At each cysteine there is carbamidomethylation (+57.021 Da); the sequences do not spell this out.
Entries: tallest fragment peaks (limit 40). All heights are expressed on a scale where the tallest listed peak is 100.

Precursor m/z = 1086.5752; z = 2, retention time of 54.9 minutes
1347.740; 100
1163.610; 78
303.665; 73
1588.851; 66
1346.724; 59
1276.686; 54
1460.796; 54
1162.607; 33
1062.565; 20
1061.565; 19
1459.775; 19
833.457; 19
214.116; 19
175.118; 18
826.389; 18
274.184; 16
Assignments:
mz,ion
175.118,y1
214.116,b3
274.184,y2
826.389,b10
833.457,y8
1061.565,y10
1062.565,y10 13C
1162.607,y11
1346.724,y13
Peptide call: AAAADGQGALALTDLGNAFGLVR
P(correct): 90%
Close rivals: none in contention
Modified residues: none
Theoretical neutral mass: 2171.1335 Da
Matched intensity: 33%
Bonds covered: 7 of 22
Observed mass: 2171.136 Da
Order taken from the database: A4-L10, A11-L12, D14-L15, G16-L21

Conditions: The sample analysed here came from Burkholderia sp. H5.7(2011). Sample details: strain: SRS-46; genome: SAMN08567954; material: cells; treatment: uranyl nitrate; dose: 1000 µM uranium; time: 1 day; medium: 4 M medium with 0.04% yeast extract. The digest was prepared with trypsin. The experiment used Q Exactive as its mass spectrometer.